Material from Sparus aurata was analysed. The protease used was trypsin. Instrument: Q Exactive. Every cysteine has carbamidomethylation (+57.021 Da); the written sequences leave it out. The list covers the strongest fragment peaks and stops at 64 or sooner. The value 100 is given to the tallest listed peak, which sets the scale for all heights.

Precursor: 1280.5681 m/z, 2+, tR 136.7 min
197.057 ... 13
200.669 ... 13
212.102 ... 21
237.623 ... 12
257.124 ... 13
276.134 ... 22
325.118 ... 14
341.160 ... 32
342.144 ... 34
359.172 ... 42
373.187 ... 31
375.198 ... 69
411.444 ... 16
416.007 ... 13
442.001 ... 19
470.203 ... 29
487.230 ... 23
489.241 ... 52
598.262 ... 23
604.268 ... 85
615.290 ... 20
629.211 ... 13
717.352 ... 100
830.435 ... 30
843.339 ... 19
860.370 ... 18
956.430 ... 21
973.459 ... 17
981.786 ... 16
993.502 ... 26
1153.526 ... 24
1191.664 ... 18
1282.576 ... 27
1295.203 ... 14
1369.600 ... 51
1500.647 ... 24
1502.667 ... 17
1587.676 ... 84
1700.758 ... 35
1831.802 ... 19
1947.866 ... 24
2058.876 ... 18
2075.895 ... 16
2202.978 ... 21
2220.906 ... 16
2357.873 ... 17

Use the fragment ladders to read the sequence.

The precursor ion (m/z 1280.5681, charge 2+) has a neutral mass of 2559.122 Da.

y ladder from the C-terminus, baseline water + proton = 19.018:
y? 375.198: +356.180 = a stretch of undetermined residues
y? 489.241: +114.043 = N
y? 604.268: +115.027 = D
y? 717.352: +113.084 = L/I
y? 830.435: +113.083 = L/I
y? 993.502: +163.067 = Y
y? 1153.526: +160.024 = C(+57.02)
y? 1282.576: +129.050 = E
y? 1369.600: +87.024 = S
y? 1500.647: +131.047 = M
y? 1587.676: +87.029 = S
y? 1700.758: +113.082 = L/I
y? 1831.802: +131.044 = M
MH+ - last y ion: 728.33 = a stretch of undetermined residues

Reading the b ions from the N-terminus, with a proton (1.007) as the start:
b2 212.102: +211.095 = a gap that may be N + P (this step gives no order)
b3 359.172: +147.070 = F
b4 487.230: +128.058 = Q
b5 615.290: +128.060 = Q
b7 860.370: +245.080 = a gap that may be M + N (this step gives no order)
b8 973.459: +113.089 = L/I

b 615.290 plus y 1831.802 differs from the neutral mass plus two protons by 114.04 = N

Sequence with mass gaps: (211.095 Da)FQQNMLSMSECYLLDN(356.180 Da). Leu and Ile weigh the same, so both are written L.

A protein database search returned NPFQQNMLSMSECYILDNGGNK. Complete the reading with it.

The gap of 211.095 is NP, calculated 211.096.
The gap of 356.180 is GGNK, calculated 356.181.
The whole peptide comes to 2559.119 Da, against 2559.122 measured.

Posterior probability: 0.99
Peak assignments: 375.198 y4, 489.241 y5, 604.268 y6, 717.352 y7, 830.435 y8, 993.502 y9, 1153.526 y10, 1282.576 y11, 1369.600 y12, 1500.647 y13, 1587.676 y14, 1700.758 y15, 1831.802 y16, 212.102 b2, 359.172 b3, 487.230 b4, 615.290 b5, 860.370 b7, 973.459 b8, 341.160 b3-H2O, 342.144 b3-NH3, 470.203 b4-NH3, 598.262 b5-NH3, 843.339 b7-NH3, 956.430 b8-NH3, 257.124 int QQ, 276.134 int FQ, 373.187 int PFQ